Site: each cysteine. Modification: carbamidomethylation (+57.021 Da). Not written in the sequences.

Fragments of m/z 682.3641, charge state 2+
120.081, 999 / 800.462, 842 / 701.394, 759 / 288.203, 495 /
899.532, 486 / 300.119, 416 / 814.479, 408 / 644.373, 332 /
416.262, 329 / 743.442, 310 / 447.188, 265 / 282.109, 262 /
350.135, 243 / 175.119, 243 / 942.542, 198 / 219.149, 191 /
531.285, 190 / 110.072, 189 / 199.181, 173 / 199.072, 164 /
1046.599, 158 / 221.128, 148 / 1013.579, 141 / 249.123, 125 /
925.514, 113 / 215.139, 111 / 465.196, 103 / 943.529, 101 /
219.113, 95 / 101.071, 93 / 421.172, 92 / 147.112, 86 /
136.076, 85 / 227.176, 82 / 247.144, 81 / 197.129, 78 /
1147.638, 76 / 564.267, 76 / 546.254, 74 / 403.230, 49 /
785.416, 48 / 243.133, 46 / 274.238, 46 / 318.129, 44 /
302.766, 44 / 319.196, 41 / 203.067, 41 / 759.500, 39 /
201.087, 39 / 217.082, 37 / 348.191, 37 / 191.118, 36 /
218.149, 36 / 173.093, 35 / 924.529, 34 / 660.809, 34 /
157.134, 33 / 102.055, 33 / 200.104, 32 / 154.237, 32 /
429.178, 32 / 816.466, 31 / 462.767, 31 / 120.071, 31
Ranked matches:
- DTTFVVGLQDLR (confident)
Modified residues: none; Molecular formula: C60H98N16O20; Explained intensity: 63%; Bonds covered: 10 of 11; From protein: Presequence protease, mitochondrial (CG3107, Q9V9E3); Location: 411-422; Stretches of unproven order: D1-T2
Fragment assignments: 120.081 -> immonium F, 800.462 -> y7, 701.394 -> y6, 288.203 -> y2, 899.532 -> y8, 300.119 -> b3-H2O, 644.373 -> y5, 447.188 -> b4-H2O, 175.119 -> y1, 219.149 -> internal-FV-CO, 531.285 -> y4, 199.072 -> b2-H2O, 1046.599 -> y9, 221.128 -> internal-TF-CO, 249.123 -> internal-TF, 465.196 -> b4, 101.071 -> immonium Q, 247.144 -> internal-FV, 1147.638 -> y10, 564.267 -> b5, 546.254 -> b5-H2O, 403.230 -> y3, 318.129 -> b3, 217.082 -> b2, 348.191 -> internal-TFV
Probable co-eluting peptide: SDFAQAVIDAGLR (2+, m/z 681.86): 203.067 -> b2, 350.135 -> b3, 416.262 -> y4, 421.172 -> b4, 743.442 -> y7, 814.479 -> y8, 942.542 -> y9, 1013.579 -> y10

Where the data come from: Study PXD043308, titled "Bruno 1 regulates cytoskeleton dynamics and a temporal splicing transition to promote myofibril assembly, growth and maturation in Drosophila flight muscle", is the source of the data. Derived from Drosophila melanogaster. Digestion protease: trypsin. Instrument = Q Exactive HF; fragmentation = HCD.